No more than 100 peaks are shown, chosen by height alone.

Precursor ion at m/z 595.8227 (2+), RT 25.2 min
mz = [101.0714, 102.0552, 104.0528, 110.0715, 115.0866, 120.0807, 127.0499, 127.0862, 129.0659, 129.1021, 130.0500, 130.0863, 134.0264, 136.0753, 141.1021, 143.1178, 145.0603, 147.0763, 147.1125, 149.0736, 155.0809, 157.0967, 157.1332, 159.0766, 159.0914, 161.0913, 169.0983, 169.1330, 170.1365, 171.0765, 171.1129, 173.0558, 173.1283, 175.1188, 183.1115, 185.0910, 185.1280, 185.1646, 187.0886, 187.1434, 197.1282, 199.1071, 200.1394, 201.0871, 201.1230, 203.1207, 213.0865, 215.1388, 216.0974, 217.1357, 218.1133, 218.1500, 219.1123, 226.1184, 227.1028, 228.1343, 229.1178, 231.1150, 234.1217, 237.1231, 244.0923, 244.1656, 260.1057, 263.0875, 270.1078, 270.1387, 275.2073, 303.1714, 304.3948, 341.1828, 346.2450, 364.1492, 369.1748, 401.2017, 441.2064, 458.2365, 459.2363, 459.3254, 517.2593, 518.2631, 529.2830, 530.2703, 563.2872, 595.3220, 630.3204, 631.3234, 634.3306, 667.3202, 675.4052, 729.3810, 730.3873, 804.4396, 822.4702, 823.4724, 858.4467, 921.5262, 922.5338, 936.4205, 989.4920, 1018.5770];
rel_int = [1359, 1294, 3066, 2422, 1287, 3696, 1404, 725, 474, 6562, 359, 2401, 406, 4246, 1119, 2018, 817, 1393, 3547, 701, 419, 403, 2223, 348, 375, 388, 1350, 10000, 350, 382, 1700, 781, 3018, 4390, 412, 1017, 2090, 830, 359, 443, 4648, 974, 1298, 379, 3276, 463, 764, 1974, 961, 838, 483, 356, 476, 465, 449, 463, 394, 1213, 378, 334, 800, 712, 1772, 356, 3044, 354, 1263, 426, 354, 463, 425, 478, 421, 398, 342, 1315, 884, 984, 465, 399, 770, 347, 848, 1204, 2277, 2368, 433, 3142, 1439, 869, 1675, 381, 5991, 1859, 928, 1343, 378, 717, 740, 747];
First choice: GN[Deamidated]PVFTDLAKK
Conf.: 98%
Mods: deamidation on N2 | Chemical formula: C54H87N13O17 | Precursor error: -2.9 ppm | Share of listed intensity explained: 27% | Cleavages seen: 8 of 10 | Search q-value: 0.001 | Neutral mass: 1189.631 Da
Identified fragments: 120.0807 Imm-F, 129.1021 y1-H2O, 130.0863 y1-NH3, 145.0603 a2, 147.1125 y1, 173.0558 b2, 270.1078 b3, 275.2073 y2, 341.1828 a4, 346.2450 y3, 364.1492 internal-FTD, 369.1748 b4, 401.2017 internal-TDLA, 459.3254 y4, 675.4052 y6, 822.4702 y7, 823.4724 y7 13C, 921.5262 y8, 922.5338 y8 13C, 1018.5770 y9

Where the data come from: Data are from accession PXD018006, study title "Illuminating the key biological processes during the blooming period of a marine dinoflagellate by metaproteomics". Sample source (organism): Prorocentrum donghaiense. For digestion, trypsin was used. The instrument was Q Exactive HF, and the fragmentation method was HCD.